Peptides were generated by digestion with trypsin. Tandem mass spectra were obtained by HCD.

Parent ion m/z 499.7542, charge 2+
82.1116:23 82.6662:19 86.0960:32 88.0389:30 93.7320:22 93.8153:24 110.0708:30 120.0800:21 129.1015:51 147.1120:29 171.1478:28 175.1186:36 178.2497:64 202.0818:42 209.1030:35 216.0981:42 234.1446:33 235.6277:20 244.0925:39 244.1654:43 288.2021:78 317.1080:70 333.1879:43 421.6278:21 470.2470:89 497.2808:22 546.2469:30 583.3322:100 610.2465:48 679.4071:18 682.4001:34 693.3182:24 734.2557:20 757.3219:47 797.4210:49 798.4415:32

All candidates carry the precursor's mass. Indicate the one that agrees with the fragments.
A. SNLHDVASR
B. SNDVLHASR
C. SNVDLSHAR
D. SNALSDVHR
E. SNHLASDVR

Best fit: B
Matched b and y ions: 4 for A, 9 for B, 6 for C, 3 for D and 3 for E.

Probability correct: 99%
Identified fragments:
ion	m/z
y5+	583.33
y4+	470.25
b3+	317.11
y7+	797.42
y3+	333.19
b2+	202.08
y1+	175.12
y6+	682.40
L/I immonium	86.10
D immonium	88.04
H immonium	110.07
y4++	235.63